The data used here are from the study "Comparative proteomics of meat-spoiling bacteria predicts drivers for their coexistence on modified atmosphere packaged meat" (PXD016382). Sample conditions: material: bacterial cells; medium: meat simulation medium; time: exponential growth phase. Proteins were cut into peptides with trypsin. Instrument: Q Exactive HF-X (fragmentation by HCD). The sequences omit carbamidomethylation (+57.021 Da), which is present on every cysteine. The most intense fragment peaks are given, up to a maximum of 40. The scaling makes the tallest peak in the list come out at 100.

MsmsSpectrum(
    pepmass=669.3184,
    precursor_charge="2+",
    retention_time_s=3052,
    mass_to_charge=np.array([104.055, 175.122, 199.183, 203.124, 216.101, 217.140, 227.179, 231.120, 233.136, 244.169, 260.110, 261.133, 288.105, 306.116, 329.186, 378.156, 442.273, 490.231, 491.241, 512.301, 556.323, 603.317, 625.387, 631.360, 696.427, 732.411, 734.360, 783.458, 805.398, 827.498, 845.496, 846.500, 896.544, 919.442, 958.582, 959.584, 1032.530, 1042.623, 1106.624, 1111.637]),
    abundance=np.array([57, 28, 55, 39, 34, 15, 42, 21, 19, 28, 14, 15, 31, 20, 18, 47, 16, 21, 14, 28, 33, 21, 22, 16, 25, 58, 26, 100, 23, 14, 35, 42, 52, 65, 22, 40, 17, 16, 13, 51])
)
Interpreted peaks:
- 175.12: y1
- 490.23: y4
- 603.32: y5
- 734.36: y6
- 805.40: y7
- 919.44: y8
- 1032.53: y9
- 306.12: b3
- 288.11: b3-18
- 104.06: imm. M
Ranking:
- SSMINAMLGEER: 0.90
PTMs: none; Precursor error: +8.0 ppm; Matched intensity: 25%; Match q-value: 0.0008; Source protein: GTPase Der (der, A0A1D2JX04); Residues: 189-200; Residues whose order the peaks leave open: S1-M3, G9-E11
Probably mixed in: LLSQLSALSHIR/2 at m/z 669.41, with b2 227.18, b4 442.27, y4 512.30, y5 625.39, y6 696.43, y7 783.46, y8 896.54, y10 1111.64